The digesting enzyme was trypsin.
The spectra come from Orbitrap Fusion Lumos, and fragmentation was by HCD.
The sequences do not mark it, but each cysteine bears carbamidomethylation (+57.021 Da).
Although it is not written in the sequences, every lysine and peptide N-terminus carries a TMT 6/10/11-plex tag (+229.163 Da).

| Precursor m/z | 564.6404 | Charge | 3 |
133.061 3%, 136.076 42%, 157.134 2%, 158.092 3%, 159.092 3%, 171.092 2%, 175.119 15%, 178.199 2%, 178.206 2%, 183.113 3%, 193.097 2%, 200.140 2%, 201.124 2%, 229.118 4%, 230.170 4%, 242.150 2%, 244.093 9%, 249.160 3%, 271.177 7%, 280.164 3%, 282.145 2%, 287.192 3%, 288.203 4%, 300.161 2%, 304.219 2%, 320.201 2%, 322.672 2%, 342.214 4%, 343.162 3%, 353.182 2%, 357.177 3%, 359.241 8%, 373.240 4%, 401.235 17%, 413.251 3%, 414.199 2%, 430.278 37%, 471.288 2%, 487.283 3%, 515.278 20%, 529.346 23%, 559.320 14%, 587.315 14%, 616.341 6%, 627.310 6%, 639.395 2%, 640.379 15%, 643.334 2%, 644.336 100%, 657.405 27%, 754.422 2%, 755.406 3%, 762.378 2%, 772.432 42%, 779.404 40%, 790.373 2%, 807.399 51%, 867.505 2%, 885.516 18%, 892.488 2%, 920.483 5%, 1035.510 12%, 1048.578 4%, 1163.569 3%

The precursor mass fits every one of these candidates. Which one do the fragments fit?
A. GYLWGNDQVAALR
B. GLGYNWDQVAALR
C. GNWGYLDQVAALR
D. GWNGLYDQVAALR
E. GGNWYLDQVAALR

GNWGYLDQVAALR, choice C. b and y ions matched in the spectrum: 11 for A, 11 for B, 17 for C, 14 for D and 15 for E.

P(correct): 99%
Peak identities: y1 = 175.12, y2 = 288.20, y3 = 359.24, y4 = 430.28, y5 = 529.35, y6 = 657.41, y7 = 772.43, y8 = 885.52, y9 = 1048.58, b1 = 287.19, b2 = 401.24, b3 = 587.32, b4 = 644.34, b5 = 807.40, b6 = 920.48, b7 = 1035.51, b8 = 1163.57, y1-17 = 158.09, y2-17 = 271.18, y3-17 = 342.21, y4-17 = 413.25, y6-17 = 640.38, y7-18 = 754.42, y7-17 = 755.41, y8-18 = 867.51, b4-17 = 627.31, b5-17 = 790.37, a2 = 373.24, a3 = 559.32, a4 = 616.34, a5 = 779.40, a6 = 892.49, int LD-28 = 201.12, int LD = 229.12, int VAA = 242.15, int DQ = 244.09, int DQV = 343.16, int LDQ = 357.18, int DQVA = 414.20, imm. Y = 136.08, imm. W = 159.09, tag ion = 230.17